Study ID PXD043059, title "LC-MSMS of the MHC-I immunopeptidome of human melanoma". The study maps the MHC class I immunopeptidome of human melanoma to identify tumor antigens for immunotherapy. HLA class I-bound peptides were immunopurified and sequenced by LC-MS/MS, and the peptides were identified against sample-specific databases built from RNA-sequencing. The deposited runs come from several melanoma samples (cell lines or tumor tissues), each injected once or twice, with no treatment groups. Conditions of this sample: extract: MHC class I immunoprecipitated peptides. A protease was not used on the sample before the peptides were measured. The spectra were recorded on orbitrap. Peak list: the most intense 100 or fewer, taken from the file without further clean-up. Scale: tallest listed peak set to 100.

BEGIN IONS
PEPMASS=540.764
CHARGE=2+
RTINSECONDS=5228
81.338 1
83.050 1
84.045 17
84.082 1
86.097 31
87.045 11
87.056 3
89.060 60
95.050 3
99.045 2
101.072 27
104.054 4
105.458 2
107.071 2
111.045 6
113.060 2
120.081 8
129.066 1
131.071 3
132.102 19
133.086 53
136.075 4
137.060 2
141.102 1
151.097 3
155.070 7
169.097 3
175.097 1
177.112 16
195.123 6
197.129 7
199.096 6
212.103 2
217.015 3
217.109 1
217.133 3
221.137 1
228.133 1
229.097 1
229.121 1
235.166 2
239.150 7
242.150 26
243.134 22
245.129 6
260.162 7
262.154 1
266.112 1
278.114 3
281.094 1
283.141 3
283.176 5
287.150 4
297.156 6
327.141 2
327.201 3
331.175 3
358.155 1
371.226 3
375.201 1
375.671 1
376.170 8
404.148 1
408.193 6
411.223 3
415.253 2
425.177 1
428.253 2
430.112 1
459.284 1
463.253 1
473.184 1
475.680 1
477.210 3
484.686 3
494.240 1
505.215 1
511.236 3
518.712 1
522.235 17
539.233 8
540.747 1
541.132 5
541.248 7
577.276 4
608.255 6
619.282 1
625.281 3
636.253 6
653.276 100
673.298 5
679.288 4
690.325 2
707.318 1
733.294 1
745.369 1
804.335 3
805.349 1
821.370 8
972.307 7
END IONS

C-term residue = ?
L/I, leucine or isoleucine.

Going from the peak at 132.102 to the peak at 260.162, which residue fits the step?
Spacing 128.060 -> glutamine (Q), residue mass 128.059.

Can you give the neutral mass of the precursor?
1079.513 Da, obtained as 2 × (m/z − 1.00728).

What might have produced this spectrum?
MPFYNPAQL
Probability: 95%
Next best: none

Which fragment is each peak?
m/z 84.045: imm. Q-NH3
m/z 86.097: imm. L/I
m/z 87.056: imm. N
m/z 101.072: imm. Q
m/z 104.054: imm. M
m/z 120.081: imm. F
m/z 132.102: y1
m/z 136.075: imm. Y
m/z 242.150: y2-H2O
m/z 243.134: y2-NH3
m/z 260.162: y2
m/z 283.141: NPA internal
m/z 297.156: PAQ internal
m/z 358.155: b3-H2O
m/z 376.170: b3
m/z 408.193: PFY internal
m/z 411.223: y4-NH3
m/z 428.253: y4
m/z 522.235: PFYN internal
m/z 625.281: a5
m/z 636.253: b5-NH3
m/z 653.276: b5
m/z 690.325: PFYNPA internal
m/z 804.335: b7-NH3
m/z 821.370: b7

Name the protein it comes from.
Protein transport protein Sec16A (SEC16A, O15027), residues 2325 to 2333.

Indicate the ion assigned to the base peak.
m/z 653.276: b5, the first 5 residues (MPFYN), charge 1+.

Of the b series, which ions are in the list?
b3, b5 and b7.